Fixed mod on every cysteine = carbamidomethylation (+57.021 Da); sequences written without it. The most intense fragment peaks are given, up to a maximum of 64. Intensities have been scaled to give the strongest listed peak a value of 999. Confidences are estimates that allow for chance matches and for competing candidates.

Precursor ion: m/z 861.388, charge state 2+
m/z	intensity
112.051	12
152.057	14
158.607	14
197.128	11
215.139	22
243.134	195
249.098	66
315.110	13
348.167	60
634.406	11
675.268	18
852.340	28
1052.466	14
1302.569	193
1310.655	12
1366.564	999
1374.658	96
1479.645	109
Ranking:
1. IEIPGCSLCM(ox)GNQAR - highly likely, 90%
Molecular formula: C68H116N22O24S3
Cleavages seen: 4 of 14
Protein: Aconitate hydratase B (acnB, P36683)
Position in protein: 764-778
Order taken from the database: I1-E2, P4-C6, S7-L8, C9-R15
Peaks accounted for:
215.139 → a2
243.134 → b2
315.110 → int PGC
675.268 → y12-NH3 2+
852.340 → y7
1052.466 → y9
1302.569 → y12-CH4SO
1366.564 → y12
1479.645 → y13

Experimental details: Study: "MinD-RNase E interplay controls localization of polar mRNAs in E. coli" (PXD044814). Sample from Escherichia coli. Conditions of this sample: strain: chi1488 (minicell-producing); material: minicells (cell poles); extract: anti-GFP pull-down of MS2-GFP-bound RNA, on-bead tryptic digest. Proteins were digested with trypsin. The peptides were measured on Q Exactive Plus. Processing: isotope clusters collapsed and converted to charge 1; other peaks left as measured.